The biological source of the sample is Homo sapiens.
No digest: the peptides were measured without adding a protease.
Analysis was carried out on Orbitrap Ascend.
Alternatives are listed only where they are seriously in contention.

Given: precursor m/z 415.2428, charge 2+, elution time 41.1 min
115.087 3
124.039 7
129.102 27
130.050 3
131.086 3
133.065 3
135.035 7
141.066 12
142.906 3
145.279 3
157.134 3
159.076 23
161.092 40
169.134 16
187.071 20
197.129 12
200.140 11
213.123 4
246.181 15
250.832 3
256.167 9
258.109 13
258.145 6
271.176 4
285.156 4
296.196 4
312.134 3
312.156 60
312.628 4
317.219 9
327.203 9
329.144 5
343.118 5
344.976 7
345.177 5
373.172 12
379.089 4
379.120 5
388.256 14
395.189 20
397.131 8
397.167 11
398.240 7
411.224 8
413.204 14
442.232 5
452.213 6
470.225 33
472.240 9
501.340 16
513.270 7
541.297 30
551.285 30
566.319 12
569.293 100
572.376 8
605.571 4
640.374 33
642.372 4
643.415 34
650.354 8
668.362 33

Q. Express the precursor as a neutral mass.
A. 828.471 Da, the result of (m/z minus 1.00728) times 2.

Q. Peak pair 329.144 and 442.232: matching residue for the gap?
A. The step is 113.088; leucine or isoleucine (L/I) has residue mass 113.084 and matches it.

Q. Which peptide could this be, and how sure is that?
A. GEAALAAKV
Posterior probability: 99%
Not ruled out: none close

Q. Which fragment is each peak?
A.
y7 643.415
a2 159.076
b2 187.071
y5 501.340
y2 246.181
y4 388.256
b3 258.109
y3 317.219
internal AALA 327.203
internal AAL 256.167
y6 572.376
b6 513.270
b4 329.144
b5 442.232
internal AAK 271.176

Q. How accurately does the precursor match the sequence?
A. Calculated m/z: 415.2425; error: +0.6 ppm.